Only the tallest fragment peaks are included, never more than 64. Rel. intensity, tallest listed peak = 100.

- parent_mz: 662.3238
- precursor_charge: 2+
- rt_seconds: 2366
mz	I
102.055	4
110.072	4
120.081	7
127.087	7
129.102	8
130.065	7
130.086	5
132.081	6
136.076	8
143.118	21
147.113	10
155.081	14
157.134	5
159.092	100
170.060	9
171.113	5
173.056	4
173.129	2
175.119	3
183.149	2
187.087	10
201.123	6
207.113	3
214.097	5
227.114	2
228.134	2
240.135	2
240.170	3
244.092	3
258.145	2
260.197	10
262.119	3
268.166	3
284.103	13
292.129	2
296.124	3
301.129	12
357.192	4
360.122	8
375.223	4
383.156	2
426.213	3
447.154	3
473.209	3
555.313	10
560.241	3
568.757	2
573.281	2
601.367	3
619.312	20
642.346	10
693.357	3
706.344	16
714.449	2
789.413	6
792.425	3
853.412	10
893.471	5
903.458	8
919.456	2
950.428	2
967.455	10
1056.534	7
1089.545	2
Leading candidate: GLWNFSPM[+15.9949]DLK, 99%
Calculated monoisotopic mass: 1322.6329 Da | Organism: Acetivibrio thermocellus | Stretches of unproven order: G1-L2, P7-M8
Assignments: 147.11 [y1+], 260.20 [y2+], 375.22 [y3+], 619.31 [y5+], 706.34 [y6+], 853.41 [y7+], 967.46 [y8+], 171.11 [b2+], 357.19 [b3+], 129.10 [y1-H2O+], 130.09 [y1-NH3+], 555.31 [y5-CH4SO+], 642.35 [y6-CH4SO+], 789.41 [y7-CH4SO+], 903.46 [y8-CH4SO+], 950.43 [y8-NH3+], 568.76 [y9-NH3++], 143.12 [a2+], 262.12 [internal NF], 301.13 [internal WN], 360.12 [internal PM[+15.9949]D], 447.15 [internal SPM[+15.9949]D], 473.21 [internal PM[+15.9949]DL], 120.08 [immonium F], 159.09 [immonium W]

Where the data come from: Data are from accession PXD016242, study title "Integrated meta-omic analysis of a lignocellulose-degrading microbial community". Experimental condition: organism: SEM1b microbial consortium (Ruminiclostridium thermocellum, Coprothermobacter proteolyticus, Methanothermobacter thermautotrophicus and others); material: cells from culture; medium: spruce cellulose medium; time: 13 h. Proteolysis was carried out with trypsin. The instrument was Q Exactive, and the fragmentation method was HCD.